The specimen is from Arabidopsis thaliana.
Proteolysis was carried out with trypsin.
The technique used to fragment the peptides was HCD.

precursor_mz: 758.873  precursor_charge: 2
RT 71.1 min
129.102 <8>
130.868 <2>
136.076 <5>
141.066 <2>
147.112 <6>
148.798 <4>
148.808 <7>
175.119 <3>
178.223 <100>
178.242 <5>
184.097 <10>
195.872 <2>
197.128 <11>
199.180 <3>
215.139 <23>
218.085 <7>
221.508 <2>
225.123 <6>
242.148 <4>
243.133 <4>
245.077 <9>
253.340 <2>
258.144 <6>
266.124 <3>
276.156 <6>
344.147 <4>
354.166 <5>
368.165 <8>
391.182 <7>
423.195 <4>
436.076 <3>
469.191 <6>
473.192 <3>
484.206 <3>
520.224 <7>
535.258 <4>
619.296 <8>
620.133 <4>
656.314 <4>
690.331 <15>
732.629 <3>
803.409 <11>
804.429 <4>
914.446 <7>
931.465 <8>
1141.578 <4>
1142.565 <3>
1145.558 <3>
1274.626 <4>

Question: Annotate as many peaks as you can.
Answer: y1 +K at 147.112 | y2 +E at 276.156 | y3 +D at 391.182 | y4 +E at 520.224 | y5 +V at 619.296 | y6 +A at 690.331 | y7 +L at 803.409 | y8 +Q at 931.465 | y10 +DV at 1145.558 | y11 +E at 1274.626 | b2 +EL at 243.133 | y1-H2O at 129.102 | y2-H2O at 258.144 | y8-NH3 at 914.446 | b2-H2O at 225.123 | b3-H2O at 354.166 | b4-H2O at 469.191 | a2 at 215.139 | EDV internal at 344.147

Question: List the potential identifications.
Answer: ELEDVQLAVEDEK [firm, 99%]